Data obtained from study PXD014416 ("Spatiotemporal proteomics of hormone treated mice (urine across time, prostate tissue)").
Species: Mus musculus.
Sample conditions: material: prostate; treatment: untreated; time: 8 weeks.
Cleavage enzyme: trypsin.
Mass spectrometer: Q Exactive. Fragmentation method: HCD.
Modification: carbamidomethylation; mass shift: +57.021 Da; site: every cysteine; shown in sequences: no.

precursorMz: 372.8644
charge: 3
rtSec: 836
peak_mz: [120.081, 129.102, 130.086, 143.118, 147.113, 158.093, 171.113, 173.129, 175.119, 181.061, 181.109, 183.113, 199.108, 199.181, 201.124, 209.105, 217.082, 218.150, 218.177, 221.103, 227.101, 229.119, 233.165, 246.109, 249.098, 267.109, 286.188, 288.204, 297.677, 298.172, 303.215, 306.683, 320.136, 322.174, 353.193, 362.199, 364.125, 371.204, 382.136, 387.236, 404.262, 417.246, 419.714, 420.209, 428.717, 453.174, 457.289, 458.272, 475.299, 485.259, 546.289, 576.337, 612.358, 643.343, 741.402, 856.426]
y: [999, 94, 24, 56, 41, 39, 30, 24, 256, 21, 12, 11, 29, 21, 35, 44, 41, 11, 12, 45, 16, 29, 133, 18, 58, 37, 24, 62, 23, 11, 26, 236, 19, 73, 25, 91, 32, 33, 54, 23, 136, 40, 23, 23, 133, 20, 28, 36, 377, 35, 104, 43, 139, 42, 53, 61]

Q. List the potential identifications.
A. FIDEHATKR (prob. 0.99)

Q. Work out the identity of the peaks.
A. immonium F = 120.08 | y4 = 475.30 | y1 = 175.12 | y5(2+) = 306.68 | y5 = 612.36 | y3 = 404.26 | a2 = 233.17 | y7(2+) = 428.72 | y6-H2O(2+) = 362.20 | y7 = 856.43 | internal-EH-H2O = 249.10 | internal-DEH = 382.14 | y6 = 741.40 | internal-HA = 209.11 | y1-NH3 = 158.09 | internal-EH = 267.11 | y4-NH3 = 458.27 | y8(2+) = 485.26 | internal-ID-CO = 201.12 | y6(2+) = 371.20 | internal-DEH-H2O = 364.13 | internal-ID = 229.12 | y4-H2O = 457.29 | y2 = 303.22 | y2-NH3 = 286.19 | y7-H2O(2+) = 419.71 | y7-NH3(2+) = 420.21 | y3-NH3 = 387.24 | y5-H2O(2+) = 297.68 | internal-DEHA = 453.17 | internal-HA-CO = 181.11 | y5-NH3(2+) = 298.17

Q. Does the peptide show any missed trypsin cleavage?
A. Cleavage did not occur after K8; the total is 1.

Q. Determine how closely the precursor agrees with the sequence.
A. With a calculated m/z of 372.8647, the error comes to -0.9 ppm.